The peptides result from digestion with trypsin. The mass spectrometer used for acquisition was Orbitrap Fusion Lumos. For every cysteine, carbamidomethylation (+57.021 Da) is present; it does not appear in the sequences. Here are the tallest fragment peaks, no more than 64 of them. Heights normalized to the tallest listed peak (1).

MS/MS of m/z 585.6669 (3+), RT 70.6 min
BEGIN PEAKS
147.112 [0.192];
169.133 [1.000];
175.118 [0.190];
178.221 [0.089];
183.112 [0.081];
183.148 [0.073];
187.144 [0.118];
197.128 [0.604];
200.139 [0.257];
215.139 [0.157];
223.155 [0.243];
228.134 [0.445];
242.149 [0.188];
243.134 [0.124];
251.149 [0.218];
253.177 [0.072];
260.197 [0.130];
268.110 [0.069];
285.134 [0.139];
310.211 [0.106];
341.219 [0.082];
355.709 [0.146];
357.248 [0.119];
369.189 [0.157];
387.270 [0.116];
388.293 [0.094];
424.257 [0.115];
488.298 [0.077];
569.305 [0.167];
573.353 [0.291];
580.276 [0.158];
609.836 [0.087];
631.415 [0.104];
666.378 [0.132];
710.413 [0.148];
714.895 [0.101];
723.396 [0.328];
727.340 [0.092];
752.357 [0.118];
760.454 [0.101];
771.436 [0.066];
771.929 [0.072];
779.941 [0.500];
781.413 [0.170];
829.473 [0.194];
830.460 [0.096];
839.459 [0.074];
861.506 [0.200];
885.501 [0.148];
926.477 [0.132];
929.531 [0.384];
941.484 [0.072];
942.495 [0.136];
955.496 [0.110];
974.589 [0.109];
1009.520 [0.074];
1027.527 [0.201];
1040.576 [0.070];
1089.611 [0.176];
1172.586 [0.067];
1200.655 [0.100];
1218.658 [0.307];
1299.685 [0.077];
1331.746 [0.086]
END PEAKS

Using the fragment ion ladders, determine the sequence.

Precursor m/z 585.6669, charge 3+, neutral mass 1753.979 Da.

y ladder, starting at 19.018 for water plus a proton, read from the C-terminus:
y1 147.112: +128.094 = K
y2 260.197: +113.085 = L/I
y3 388.293: +128.096 = K
y5 631.415: +243.122 = tentatively D + K, or R + S, order unknown
y6 760.454: +129.039 = E
y7 861.506: +101.052 = T
y8 974.589: +113.083 = L/I
y9 1089.611: +115.022 = D
y10 1218.658: +129.047 = E
y11 1331.746: +113.088 = L/I
Spacing between the final y ion and MH+: 423.24 = a gap, not read here

Here is the b series, read from the N-terminus and starting from a proton (1.007):
b2 197.128: +196.121 = tentatively P + V, order unknown
b3 310.211: +113.083 = L/I
b4 424.257: +114.046 = N
b6 666.378: +242.121 = tentatively E + L/I, or K + N, or N + Q, order unknown
b7 781.413: +115.035 = D

Result: {196.121}LNLEDLTE{243.122}KLK, incomplete where a mass is shown. L is written for L/I.

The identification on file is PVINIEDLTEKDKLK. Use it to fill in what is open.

196.121 Da is PV, whose residues add up to 196.121.
243.122 Da is KD, whose residues add up to 243.122.
Calculated mass 1753.983 Da; observed 1753.979 Da.

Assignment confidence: 99%
Labelled peaks: 147.112 [y1], 169.133 [a2], 187.144 [int. LT-CO], 197.128 [b2], 200.139 [int. IN-CO], 215.139 [int. LT], 228.134 [int. IN], 243.134 [int. IE], 260.197 [y2], 310.211 [b3], 341.219 [int. INI], 388.293 [y3], 424.257 [b4], 609.836 [y10++], 631.415 [y5], 666.378 [b6], 714.895 [y12-NH3++], 723.396 [y12++], 760.454 [y6], 771.436 [y13-NH3++], 779.941 [y13++], 781.413 [b7], 829.473 [y14++], 861.506 [y7], 974.589 [y8], 1089.611 [y9], 1200.655 [y10-H2O], 1218.658 [y10], 1331.746 [y11]